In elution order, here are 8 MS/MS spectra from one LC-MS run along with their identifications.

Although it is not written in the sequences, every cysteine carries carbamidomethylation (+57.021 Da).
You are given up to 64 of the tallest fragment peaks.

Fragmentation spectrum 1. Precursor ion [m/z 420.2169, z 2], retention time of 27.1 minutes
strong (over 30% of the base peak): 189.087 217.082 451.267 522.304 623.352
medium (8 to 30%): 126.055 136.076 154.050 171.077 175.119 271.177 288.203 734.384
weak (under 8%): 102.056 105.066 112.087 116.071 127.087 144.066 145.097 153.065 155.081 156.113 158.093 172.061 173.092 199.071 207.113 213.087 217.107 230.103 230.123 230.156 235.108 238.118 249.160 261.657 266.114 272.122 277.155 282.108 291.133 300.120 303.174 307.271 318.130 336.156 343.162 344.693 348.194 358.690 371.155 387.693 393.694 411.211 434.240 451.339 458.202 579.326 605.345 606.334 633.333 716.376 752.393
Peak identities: y1 at 175.119 | y2 at 288.203 | y3 at 451.267 | y4 at 522.304 | y4 2+ at 261.657 | y5 at 623.352 | y6 at 752.393 | b2 at 217.082 | b3 at 318.130 | y1-NH3 at 158.093 | y2-NH3 at 271.177 | y3-NH3 at 434.240 | y5-H2O at 605.345 | y5-H2O 2+ at 303.174 | y6-H2O at 734.384 | b2-H2O at 199.071 | b3-H2O at 300.120 | b4-H2O at 371.155 | a2 at 189.087 | parent-H2O 2+ at 411.211 | internal TA-CO at 145.097 | internal TA-H2O at 155.081 | internal TA at 173.092 | internal AY-CO at 207.113 | internal AY at 235.108 | internal YL-CO at 249.160 | internal YL at 277.155 | internal TAY at 336.156 | internal AYL at 348.194 | immonium E at 102.056 | immonium R-NH3 at 112.087 | immonium Y at 136.076
Possible identities:
1. SETAYLR (confident, 99%)
Modifications: none
Calculated monoisotopic mass: 838.4185 Da
Error: +0.9 ppm
Share of listed intensity explained: 77%

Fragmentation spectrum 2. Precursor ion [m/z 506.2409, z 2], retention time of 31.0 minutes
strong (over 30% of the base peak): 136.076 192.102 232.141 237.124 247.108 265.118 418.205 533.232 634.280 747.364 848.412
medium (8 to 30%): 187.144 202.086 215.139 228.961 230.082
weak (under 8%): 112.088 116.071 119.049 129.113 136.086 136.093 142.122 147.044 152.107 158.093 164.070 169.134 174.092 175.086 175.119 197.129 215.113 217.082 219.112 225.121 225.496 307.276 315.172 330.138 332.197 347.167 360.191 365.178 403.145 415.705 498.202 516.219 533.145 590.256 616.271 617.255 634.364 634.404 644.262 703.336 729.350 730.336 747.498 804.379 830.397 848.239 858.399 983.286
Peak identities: y1 at 175.119 | y2 at 232.141 | y3 at 347.167 | y4 at 418.205 | y5 at 533.232 | y6 at 634.280 | y7 at 747.364 | y8 at 848.412 | b2 at 265.118 | y1-NH3 at 158.093 | y2-NH3 at 215.113 | y3-NH3 at 330.138 | y6-H2O at 616.271 | y6-NH3 at 617.255 | y7-H2O at 729.350 | y7-NH3 at 730.336 | y7-H2O 2+ at 365.178 | y8-H2O at 830.397 | y8-H2O 2+ at 415.705 | b2-H2O at 247.108 | b3-H2O at 360.191 | a2 at 237.124 | internal TL-CO at 187.144 | internal TL-H2O at 197.129 | internal TL at 215.139 | internal TD at 217.082 | internal TDAD at 403.145 | immonium R-NH3 at 112.088 | immonium R at 129.113 | immonium Y at 136.076
Possible identities:
1. YTLTDADGR (confident, 99%)
Modifications: none
Calculated monoisotopic mass: 1010.4669 Da
Error: +0.4 ppm
Share of listed intensity explained: 81%

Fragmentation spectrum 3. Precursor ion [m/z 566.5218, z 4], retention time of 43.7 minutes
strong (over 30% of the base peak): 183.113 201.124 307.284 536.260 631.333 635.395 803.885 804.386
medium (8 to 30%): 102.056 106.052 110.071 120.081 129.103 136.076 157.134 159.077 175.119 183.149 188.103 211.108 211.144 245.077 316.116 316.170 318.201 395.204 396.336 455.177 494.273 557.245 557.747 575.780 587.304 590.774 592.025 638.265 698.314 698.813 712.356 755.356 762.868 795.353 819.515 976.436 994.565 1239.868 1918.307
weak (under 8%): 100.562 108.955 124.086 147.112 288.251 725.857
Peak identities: y1 at 175.119 | y3 at 395.204 | y4 at 494.273 | y5 at 631.333 | y5 2+ at 316.170 | y9 2+ at 590.774 | y11 2+ at 698.813 | y12 2+ at 755.356 | y13 2+ at 803.885 | y13 3+ at 536.260 | b2-H2O at 211.108 | b4-H2O at 455.177 | a1 at 102.056 | a2 at 201.124 | internal LP-CO at 183.149 | internal LP at 211.144 | internal ED at 245.077 | internal EDA at 316.116 | immonium H at 110.071 | immonium Y at 136.076 | y13 2+ 13C at 804.386
Possible identities:
1. EVEDALPITDRDYDHVYGR (probable, 90%)
Modifications: none
Calculated monoisotopic mass: 2262.0553 Da
Error: +1.2 ppm
Share of listed intensity explained: 58%

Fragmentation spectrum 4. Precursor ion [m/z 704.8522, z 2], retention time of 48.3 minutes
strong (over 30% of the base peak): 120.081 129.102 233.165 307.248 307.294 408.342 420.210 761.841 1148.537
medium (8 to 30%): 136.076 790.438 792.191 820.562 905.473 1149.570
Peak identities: y4 at 420.210 | y8 at 790.438 | y9 at 905.473 | y12 at 1148.537 | y1-H2O at 129.102 | a2 at 233.165 | immonium F at 120.081
Possible identities:
1. IFDGADLSGITGDK (probable, 90%)
Modifications: none
Calculated monoisotopic mass: 1407.6882 Da
Error: +1.2 ppm
Share of listed intensity explained: 44%

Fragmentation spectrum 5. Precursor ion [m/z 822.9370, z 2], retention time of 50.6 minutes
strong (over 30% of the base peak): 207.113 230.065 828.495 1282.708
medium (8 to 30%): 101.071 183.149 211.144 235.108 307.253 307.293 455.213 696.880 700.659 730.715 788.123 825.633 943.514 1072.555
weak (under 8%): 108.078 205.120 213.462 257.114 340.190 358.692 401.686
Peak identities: y8 at 828.495 | y9 at 943.514 | y10 at 1072.555 | y12 at 1282.708 | b2 at 235.108 | y13-H2O 2+ at 696.880 | a2 at 207.113 | internal PL-CO at 183.149 | internal PL at 211.144 | internal PLE at 340.190 | internal PLED at 455.213 | immonium Q at 101.071
Possible identities:
1. SFQPLEDPGVLSVTR (probable, 90%)
Modifications: none
Calculated monoisotopic mass: 1643.8519 Da
Error: +4.6 ppm
Share of listed intensity explained: 64%

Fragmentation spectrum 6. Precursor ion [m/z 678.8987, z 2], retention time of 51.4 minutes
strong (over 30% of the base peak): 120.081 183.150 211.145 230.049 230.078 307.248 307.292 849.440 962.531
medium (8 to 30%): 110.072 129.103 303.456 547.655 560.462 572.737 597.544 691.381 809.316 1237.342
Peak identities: y6 at 691.381 | y8 at 849.440 | y9 at 962.531 | y1-H2O at 129.103
Possible identities:
1. LAPLLSAGWTTVK (probable, 90%)
Modifications: none
Calculated monoisotopic mass: 1355.7813 Da
Error: +1.1 ppm
Share of listed intensity explained: 20%

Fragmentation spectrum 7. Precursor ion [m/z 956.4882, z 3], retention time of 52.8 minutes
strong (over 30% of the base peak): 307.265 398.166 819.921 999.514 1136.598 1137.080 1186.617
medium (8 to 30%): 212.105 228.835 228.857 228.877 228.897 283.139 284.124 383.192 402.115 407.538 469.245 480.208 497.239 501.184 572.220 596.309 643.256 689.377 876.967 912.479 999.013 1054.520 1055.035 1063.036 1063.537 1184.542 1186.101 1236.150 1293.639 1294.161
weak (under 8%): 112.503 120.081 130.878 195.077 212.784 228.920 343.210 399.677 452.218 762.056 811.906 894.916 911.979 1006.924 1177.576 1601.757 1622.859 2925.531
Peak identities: y5 at 689.377 | y15 2+ at 819.921 | y17 2+ at 911.979 | y19 2+ at 999.013 | y20 2+ at 1063.036 | y21 2+ at 1136.598 | y22 2+ at 1186.101 | b2 at 212.105 | b3 at 283.139 | b4 at 398.166 | b5 at 497.239 | b6 at 596.309 | y20-NH3 2+ at 1054.520 | y22-NH3 2+ at 1177.576 | b2-NH3 at 195.077 | b5-NH3 at 480.208 | internal PAD at 284.124 | internal PADV at 383.192 | immonium F at 120.081 | y17 2+ 13C at 912.479 | y19 2+ 13C at 999.514 | y20 2+ 13C at 1063.537
Possible identities:
1. NPADVVFQSSALPGPEAAIANEPNRFR (probable, 90%)
Modifications: none
Calculated monoisotopic mass: 2866.4362 Da
Error: +2.3 ppm
Share of listed intensity explained: 46%

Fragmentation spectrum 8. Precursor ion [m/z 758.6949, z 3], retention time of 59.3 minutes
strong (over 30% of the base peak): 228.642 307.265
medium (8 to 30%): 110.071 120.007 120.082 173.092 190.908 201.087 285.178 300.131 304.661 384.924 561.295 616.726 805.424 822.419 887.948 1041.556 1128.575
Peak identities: y5 at 561.295 | y7 at 805.424 | y9 at 1041.556 | y10 at 1128.575 | y15 2+ at 822.419 | y16 2+ at 887.948 | b2 at 201.087 | a2 at 173.092 | internal NGQ at 300.131 | immonium H at 110.071
Possible identities:
1. AENGQMMAAELSHVMLSLGER (probable, 90%)
Modifications: none
Calculated monoisotopic mass: 2273.0603 Da
Error: +1.1 ppm
Share of listed intensity explained: 41%

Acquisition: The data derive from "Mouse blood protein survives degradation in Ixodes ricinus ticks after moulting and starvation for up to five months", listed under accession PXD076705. Species sampled: Ixodes ricinus. The study asks whether mouse blood proteins taken up by Ixodes ricinus larvae persist through moulting into nymphs and during later starvation, which is relevant to alpha-Gal sensitisation by ticks. Larvae were fed on mice and moulted into nymphs, and pooled nymphs were analysed at 0, 10 and 20 weeks of starvation. Unfed larvae served as the negative control. Sample conditions: material: whole tick protein extract (pooled ticks). The peptides result from digestion with trypsin. The measurements used Q Exactive HF as the mass spectrometer and HCD for fragmentation.